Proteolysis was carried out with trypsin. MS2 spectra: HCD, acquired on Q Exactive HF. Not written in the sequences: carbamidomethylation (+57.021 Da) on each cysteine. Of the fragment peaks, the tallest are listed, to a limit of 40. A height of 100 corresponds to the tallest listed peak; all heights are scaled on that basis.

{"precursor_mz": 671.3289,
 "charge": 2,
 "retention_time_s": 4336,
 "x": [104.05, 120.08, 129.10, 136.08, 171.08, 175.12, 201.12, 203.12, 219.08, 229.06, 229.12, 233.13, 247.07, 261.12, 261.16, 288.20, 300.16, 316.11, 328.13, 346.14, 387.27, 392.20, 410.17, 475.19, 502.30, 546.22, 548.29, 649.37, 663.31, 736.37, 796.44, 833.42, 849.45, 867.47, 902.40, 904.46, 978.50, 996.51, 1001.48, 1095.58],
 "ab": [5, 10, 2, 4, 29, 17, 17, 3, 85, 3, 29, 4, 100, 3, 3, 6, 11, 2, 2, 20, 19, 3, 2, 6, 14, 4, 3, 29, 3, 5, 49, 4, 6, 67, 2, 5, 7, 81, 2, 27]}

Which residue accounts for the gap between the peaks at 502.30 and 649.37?
The gap comes to 147.07. The residue that fits is phenylalanine (F), residue mass 147.07.

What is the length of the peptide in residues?
The peptide is 11 residues long.

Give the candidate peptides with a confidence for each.
1. DMVEAFFDVIR [0.99]

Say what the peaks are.
y1 175.12
y2 288.20
y3 387.27
y4 502.30
y5 649.37
y6 796.44
y7 867.47
y8 996.51
y9 1095.58
b2 247.07
b3 346.14
b4 475.19
b5 546.22
y8-H2O 978.50
b2-H2O 229.06
b3-H2O 328.13
a2 219.08
internal VE-CO 201.12
internal VE 229.12
internal VEA 300.16
internal FFD 410.17
imm(M) 104.05
imm(F) 120.08